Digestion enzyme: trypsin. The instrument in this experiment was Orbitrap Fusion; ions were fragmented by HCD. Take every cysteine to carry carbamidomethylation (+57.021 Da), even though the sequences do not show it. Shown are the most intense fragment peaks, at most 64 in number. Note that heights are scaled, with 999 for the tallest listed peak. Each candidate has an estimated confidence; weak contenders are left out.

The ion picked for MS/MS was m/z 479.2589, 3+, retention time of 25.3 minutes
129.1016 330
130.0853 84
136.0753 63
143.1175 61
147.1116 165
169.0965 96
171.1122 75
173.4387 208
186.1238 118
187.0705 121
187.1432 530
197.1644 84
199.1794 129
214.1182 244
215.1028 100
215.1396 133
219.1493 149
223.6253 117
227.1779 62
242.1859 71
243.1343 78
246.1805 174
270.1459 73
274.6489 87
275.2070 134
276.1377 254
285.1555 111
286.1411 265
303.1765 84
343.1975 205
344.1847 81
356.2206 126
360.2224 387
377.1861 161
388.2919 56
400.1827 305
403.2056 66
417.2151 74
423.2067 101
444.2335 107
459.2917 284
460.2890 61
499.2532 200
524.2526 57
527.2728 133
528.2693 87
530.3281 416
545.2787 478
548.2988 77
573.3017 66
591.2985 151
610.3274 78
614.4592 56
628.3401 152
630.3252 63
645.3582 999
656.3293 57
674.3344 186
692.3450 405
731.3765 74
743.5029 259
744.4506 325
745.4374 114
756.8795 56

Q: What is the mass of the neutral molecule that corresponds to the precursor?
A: Taking the proton mass 1.00728 off the m/z and then multiplying by 3 gives 1434.755 Da.

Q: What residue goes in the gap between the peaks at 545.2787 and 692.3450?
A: The spacing comes out at 147.0663. That corresponds to phenylalanine (F), residue mass 147.0684.

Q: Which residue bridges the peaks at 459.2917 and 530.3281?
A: The gap is 71.0364, which matches alanine (A), residue mass 71.0371.

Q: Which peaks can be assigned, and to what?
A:
y6	645.3582
b5	545.2787
y5	530.3281
b6	692.3450
y3	360.2224
y1-H2O	129.1016
internal DAVN	400.1827
y4	459.2917
internal VDA	286.1411
b2	276.1377
internal VN	214.1182
y3-NH3	343.1975
b6-H2O	674.3344
y2	246.1805
y1	147.1116
b3	377.1861
y6-NH3	628.3401
b5-H2O	527.2728
internal DA	187.0705
internal VN-CO	186.1238
internal AVN	285.1555
internal VD	215.1028
internal PA	169.0965
y1-NH3	130.0853
internal AV	171.1122
internal TPAF	417.2151
internal TPA	270.1459
internal AV-CO	143.1175

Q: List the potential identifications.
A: M[Oxidation]KTPAFVDAVNVK (0.99)

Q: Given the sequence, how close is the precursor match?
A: We calculate m/z 479.2586, so the error is +0.5 ppm.